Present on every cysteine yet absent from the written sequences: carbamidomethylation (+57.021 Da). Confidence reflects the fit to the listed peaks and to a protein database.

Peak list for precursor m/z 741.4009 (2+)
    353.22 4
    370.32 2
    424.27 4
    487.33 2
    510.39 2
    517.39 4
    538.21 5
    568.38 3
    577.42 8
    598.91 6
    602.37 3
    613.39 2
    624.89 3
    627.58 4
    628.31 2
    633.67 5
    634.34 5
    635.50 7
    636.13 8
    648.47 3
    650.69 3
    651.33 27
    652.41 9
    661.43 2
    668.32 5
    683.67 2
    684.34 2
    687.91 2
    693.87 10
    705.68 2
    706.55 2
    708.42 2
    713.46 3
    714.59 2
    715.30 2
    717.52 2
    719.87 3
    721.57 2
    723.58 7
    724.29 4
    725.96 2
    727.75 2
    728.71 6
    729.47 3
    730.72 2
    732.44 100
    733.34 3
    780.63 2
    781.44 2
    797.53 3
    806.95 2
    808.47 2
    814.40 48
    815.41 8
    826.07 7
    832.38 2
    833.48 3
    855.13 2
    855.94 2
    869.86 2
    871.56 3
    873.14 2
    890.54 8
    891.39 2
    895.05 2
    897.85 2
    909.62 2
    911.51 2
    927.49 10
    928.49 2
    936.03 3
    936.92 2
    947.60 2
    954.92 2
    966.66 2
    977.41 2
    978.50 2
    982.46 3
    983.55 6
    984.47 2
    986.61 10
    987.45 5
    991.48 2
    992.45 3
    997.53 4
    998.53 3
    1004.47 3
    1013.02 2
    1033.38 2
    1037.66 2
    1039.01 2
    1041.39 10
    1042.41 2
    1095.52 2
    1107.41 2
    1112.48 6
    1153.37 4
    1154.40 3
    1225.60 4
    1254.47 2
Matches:
  QQLANLPDDVQIK	99%
Modifications: none
Calculated monoisotopic mass: 1480.7886 Da
Precursor mass error: -0.9 ppm
Matched intensity: 49%
What each peak is: b3-NH3 (353.22), y4 (487.33), b5-NH3 (538.21), y5 (602.37), b6-NH3 (651.33), b6-NH3 M+1 (652.41), b6 (668.32), precursor-H2O 2+ (732.44), y7 (814.40), y7 M+1 (815.41), y8 (927.49), y8 M+1 (928.49), b9-H2O (977.41), y9 (1041.39), y9 M+1 (1042.41), y10 (1112.48), y11 (1225.60)

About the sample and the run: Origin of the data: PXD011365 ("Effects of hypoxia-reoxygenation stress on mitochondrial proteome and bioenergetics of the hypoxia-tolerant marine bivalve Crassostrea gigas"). The sample material stems from Magallana gigas. Recorded for this sample: material: gill mitochondria; extract: phosphoprotein-enriched mitochondrial proteins. Digested with trypsin. Fragment tolerance: 0.5 m/z.